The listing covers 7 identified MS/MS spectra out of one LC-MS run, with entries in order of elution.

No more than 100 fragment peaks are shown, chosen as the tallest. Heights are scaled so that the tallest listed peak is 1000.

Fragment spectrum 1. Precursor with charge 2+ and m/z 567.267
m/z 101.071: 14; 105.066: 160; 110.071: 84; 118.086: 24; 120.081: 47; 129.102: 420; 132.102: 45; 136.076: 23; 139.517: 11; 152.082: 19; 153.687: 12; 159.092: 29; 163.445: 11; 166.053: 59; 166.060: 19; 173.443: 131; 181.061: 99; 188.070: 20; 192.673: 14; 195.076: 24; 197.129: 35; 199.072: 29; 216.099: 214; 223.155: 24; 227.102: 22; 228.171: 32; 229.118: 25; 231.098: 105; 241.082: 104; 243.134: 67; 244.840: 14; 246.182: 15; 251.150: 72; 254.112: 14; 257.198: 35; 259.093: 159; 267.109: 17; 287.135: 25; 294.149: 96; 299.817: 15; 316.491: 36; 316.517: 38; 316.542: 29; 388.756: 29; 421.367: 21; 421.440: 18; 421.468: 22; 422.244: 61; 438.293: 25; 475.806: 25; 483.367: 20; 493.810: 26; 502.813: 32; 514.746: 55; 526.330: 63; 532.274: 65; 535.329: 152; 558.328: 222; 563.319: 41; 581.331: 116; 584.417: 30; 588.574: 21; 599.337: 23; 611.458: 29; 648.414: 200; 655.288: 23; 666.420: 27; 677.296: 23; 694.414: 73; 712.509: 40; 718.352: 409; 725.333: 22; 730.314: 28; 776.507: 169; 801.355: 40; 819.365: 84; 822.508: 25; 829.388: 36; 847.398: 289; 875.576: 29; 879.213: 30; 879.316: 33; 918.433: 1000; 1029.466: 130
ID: SQAEWREEV
P(correct): 0.99
Lower-ranked matches: none
Fragment assignments: Q immonium (101.071), y1 (118.086), W immonium (159.092), b2-NH3 (199.072), b2 (216.099), y2-H2O (229.118), b3 (287.135), y8-H2O++ (514.746), y4 (532.274), y5 (718.352), y6-H2O (829.388), y6 (847.398), y7 (918.433), y8-NH3 (1029.466)
Probable second peptide in the scan: EEVKLIKKM[Oxidation], 2+, precursor 567.34. Ions: y1 (166.053), b2 (259.093), y2 (294.149), y3 (422.244), y4 (535.329), b5 (599.337), y5 (648.414), y6 (776.507), y7 (875.576)

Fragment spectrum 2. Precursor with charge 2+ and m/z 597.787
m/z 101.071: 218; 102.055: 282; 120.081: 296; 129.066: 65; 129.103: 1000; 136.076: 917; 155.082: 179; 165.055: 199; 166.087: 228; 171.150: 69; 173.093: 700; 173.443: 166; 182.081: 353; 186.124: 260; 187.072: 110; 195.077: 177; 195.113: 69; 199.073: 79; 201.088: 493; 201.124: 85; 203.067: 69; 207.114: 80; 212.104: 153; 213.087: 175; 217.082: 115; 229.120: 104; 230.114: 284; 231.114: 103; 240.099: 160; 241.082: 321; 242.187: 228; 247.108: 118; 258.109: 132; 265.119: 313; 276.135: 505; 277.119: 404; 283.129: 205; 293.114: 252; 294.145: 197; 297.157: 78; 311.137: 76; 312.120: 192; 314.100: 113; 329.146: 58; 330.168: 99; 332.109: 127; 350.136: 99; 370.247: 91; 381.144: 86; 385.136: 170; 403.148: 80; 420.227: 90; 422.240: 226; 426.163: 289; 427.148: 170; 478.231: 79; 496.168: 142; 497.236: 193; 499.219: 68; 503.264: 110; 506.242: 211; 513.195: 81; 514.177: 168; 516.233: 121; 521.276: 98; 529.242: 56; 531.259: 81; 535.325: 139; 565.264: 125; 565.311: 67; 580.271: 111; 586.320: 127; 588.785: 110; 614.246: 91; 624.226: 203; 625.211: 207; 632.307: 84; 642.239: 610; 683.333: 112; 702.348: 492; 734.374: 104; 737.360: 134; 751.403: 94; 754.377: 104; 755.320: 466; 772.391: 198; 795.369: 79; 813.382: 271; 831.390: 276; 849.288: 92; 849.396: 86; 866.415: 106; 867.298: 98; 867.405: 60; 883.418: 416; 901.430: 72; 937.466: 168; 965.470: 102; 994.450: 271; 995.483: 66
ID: QEADSELKQF
P(correct): 0.99
Lower-ranked matches: none
Fragment assignments: a1 (101.071), E immonium (102.055), F immonium (120.081), y1 (166.087), a2 (230.114), b2-H2O (240.099), b2-NH3 (241.082), b2 (258.109), y2-H2O (276.135), y2-NH3 (277.119), y2 (294.145), b3-H2O (311.137), b3-NH3 (312.120), int. DSE-H2O (314.100), b3 (329.146), int. SEL (330.168), int. DSE (332.109), int. LKQ (370.247), int. EADS (403.148), y3 (422.240), b4-H2O (426.163), b4-NH3 (427.148), b9-H2O++ (506.242), b5-H2O (513.195), b5-NH3 (514.177), y4 (535.325), parent-H2O++ (588.785), b6-H2O (642.239), y6-NH3 (734.374), y6 (751.403), b7-H2O (755.320), y7-NH3 (849.396), b8-H2O (883.418), b8 (901.430), y8 (937.466)

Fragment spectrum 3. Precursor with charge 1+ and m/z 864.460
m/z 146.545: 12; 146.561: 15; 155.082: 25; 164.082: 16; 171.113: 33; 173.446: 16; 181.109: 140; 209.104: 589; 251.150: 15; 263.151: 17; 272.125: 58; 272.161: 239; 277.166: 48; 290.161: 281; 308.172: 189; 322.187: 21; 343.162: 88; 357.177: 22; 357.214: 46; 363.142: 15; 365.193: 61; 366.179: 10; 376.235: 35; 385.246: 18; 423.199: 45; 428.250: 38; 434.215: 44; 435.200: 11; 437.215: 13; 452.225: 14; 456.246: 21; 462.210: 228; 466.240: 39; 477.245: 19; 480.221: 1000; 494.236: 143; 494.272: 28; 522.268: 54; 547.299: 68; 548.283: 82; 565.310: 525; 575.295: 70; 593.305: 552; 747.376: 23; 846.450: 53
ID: HAVGDIPGV
P(correct): 0.99
Lower-ranked matches: none
Fragment assignments: int. PG (155.082), int. AV (171.113), a2 (181.109), b2 (209.104), int. VGD (272.125), y3 (272.161), b3 (308.172), int. AVGD (343.162), b4 (365.193), y4 (385.246), a5 (452.225), b5-H2O (462.210), b5 (480.221), a6 (565.310), b6-H2O (575.295), b6 (593.305), b8 (747.376), parent-H2O (846.450)

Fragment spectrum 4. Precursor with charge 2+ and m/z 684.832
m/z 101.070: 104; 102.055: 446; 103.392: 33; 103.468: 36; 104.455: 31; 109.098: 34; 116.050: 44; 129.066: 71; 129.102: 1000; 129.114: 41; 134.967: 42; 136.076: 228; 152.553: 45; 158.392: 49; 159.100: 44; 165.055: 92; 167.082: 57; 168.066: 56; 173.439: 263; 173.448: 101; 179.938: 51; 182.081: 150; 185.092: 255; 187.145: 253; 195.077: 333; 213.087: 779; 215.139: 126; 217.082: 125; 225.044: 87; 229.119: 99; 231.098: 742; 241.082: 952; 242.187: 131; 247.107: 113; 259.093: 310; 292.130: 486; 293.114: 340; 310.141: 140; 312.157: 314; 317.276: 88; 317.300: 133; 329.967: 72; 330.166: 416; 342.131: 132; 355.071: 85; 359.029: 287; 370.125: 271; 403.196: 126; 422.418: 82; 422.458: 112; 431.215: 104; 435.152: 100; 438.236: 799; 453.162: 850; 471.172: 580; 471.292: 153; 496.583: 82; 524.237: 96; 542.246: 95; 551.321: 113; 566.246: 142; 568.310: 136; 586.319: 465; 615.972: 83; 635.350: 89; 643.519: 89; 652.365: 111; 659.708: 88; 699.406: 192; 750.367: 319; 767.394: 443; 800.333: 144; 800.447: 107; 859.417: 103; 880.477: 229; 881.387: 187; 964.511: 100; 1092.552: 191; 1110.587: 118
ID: EEETLDTIKQY
P(correct): 0.99
Lower-ranked matches: none
Fragment assignments: Q immonium (101.070), a1 (102.055), Y immonium (136.076), y1 (182.081), int. TL-CO (187.145), int. TL (215.139), int. DT (217.082), int. LD (229.119), a2 (231.098), b2-H2O (241.082), int. IK (242.187), b2 (259.093), y2-H2O (292.130), y2-NH3 (293.114), y2 (310.141), int. TLD-H2O (312.157), int. TLD (330.166), b3-H2O (370.125), int. TLDT (431.215), y3 (438.236), b4-H2O (471.172), int. TIKQ (471.292), y4 (551.321), y5 (652.365), y6-NH3 (750.367), y6 (767.394), b7-H2O (800.333), y7 (880.477), y9-H2O (1092.552)

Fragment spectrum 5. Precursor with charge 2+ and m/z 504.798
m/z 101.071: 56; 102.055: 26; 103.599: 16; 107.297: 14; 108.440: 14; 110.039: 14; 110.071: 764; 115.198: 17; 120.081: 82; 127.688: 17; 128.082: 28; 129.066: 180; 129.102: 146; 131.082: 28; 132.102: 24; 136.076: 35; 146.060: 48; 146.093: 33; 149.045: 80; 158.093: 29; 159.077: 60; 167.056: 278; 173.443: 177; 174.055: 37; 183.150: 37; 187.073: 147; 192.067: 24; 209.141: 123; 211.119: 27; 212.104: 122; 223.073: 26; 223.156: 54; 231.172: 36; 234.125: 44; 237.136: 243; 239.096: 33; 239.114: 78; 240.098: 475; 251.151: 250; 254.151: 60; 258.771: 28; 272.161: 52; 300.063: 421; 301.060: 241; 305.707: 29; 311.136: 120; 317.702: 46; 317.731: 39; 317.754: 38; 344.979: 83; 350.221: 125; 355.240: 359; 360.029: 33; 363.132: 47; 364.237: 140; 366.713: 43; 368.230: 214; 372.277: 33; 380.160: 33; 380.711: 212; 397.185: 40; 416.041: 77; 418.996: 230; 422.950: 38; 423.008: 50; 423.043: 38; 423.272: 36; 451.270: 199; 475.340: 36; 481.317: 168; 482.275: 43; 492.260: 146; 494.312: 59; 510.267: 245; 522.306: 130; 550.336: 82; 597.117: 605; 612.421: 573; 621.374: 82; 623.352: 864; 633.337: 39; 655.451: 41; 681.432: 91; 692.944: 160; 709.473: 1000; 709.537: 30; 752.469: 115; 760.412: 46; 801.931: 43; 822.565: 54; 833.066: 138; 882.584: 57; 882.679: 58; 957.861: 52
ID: QQASILHVL
P(correct): 0.99
Lower-ranked matches: none
Fragment assignments: a1 (101.071), H immonium (110.071), y1 (132.102), y2 (231.172), b2-H2O (239.114), b2-NH3 (240.098), int. ASI-H2O (254.151), int. ASI (272.161), b3-NH3 (311.136), y3-H2O (350.221), int. ILH (364.237), y3 (368.230), b7-H2O++ (380.711), b4-H2O (397.185), int. SILH (451.270), y4 (481.317), b5-H2O (510.267), b6-H2O (623.352), y6 (681.432), y7 (752.469), b7-H2O (760.412)

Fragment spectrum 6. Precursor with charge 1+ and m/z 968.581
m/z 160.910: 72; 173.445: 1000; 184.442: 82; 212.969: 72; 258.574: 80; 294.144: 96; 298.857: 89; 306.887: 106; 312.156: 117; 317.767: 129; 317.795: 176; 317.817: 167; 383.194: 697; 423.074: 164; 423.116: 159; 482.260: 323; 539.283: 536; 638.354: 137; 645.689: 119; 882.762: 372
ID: [Gln->pyro-Glu]-QTVAVGVIKA
P(correct): 0.99
Lower-ranked matches: none
Fragment assignments: b3 (312.156), b4 (383.194), b5 (482.260), b6 (539.283), b7 (638.354)

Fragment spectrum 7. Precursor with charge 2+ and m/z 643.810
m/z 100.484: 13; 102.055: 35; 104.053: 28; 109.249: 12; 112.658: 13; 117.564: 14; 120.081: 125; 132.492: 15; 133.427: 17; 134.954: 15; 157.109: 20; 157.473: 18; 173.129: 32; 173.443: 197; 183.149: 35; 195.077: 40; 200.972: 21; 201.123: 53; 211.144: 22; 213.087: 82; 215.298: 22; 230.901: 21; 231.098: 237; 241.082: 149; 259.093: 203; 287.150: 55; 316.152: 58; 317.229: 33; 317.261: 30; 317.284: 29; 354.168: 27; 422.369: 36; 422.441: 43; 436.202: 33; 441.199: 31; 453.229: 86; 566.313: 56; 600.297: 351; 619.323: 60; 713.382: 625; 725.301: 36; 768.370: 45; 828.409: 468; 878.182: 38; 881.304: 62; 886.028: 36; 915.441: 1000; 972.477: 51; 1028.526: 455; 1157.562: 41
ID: EELSDLFRMF
P(correct): 0.99
Lower-ranked matches: none
Fragment assignments: a1 (102.055), M immonium (104.053), F immonium (120.081), int. LS-CO (173.129), int. LS (201.123), a2 (231.098), b2-H2O (241.082), b2 (259.093), int. LSD (316.152), b3-H2O (354.168), y3-NH3 (436.202), b4-H2O (441.199), y3 (453.229), y4 (600.297), y5 (713.382), y6 (828.409), y7 (915.441), b8-H2O (972.477), y8 (1028.526), y9 (1157.562)

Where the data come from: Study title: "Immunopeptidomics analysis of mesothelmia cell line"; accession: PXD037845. Sample from Homo sapiens. Measurement was carried out with no protease digestion. The mass spectrometer used for acquisition was Orbitrap Fusion.